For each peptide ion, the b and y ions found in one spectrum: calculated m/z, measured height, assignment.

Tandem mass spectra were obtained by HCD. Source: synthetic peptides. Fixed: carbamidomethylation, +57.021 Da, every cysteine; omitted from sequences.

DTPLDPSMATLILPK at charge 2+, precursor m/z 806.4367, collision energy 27
147.113 20 y1
217.082 20 b2
244.166 130 y2
314.135 50 b3
357.250 80 y3
427.219 40 b4
535.818 60 y10++
542.246 40 b5
593.331 50 y11++
684.465 10 y6
698.399 999 y13++
755.503 40 y7
973.575 30 y9
1070.628 709 y10
1185.655 280 y11
1298.739 50 y12
1368.708 50 b13
1395.792 70 y13

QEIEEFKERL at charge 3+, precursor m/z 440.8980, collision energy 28
132.102 829 y1
288.203 80 y2
346.708 490 y5++
411.229 210 y6++
417.246 500 y3
475.751 999 y7++
532.293 699 y8++
545.341 400 y4
596.814 180 y9++
692.409 290 y5
821.452 270 y6
950.494 120 y7

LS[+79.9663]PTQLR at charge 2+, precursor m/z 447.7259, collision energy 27
175.119 80 y1
281.090 290 b2
288.203 70 y2
307.685 390 y5++
416.262 130 y3
517.309 430 y4
614.362 999 y5
781.360 70 y6

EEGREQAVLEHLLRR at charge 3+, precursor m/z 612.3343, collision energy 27
175.119 645 y1
259.092 21 b2
279.198 42 y4++
331.220 62 y2
347.727 999 y5++
400.680 83 b7++
412.248 83 y6++
444.304 146 y3
450.215 42 b8++
468.791 62 y7++
472.215 42 b4
518.325 62 y8++
553.843 125 y9++
557.388 104 y4
617.873 250 y10++
639.807 208 b11++
682.394 271 y11++
694.447 42 y5
696.349 104 b12++
752.891 42 b13++
800.353 62 b7
830.942 645 b14++
1012.506 42 b9
1141.548 271 b10

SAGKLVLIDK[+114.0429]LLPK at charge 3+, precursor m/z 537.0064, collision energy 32
147.113 150 y1
159.076 130 b2
216.098 10 b3
244.166 999 y2
335.218 40 b7++
344.193 80 b4
356.739 10 y5++
357.250 230 y3
414.253 50 y6++
457.277 180 b5
470.334 150 y4
470.795 70 y7++
527.337 40 y8++
556.345 619 b6
626.885 20 b11++
633.413 10 y10++
669.429 769 b7
683.427 20 b12++
712.472 150 y5
725.971 90 y12++
761.490 20 y13++
782.513 160 b8
827.499 559 y6
897.540 60 b9
940.583 210 y7
1053.667 80 y8
1139.678 20 b10
1152.735 40 y9
1252.762 20 b11
1265.819 10 y10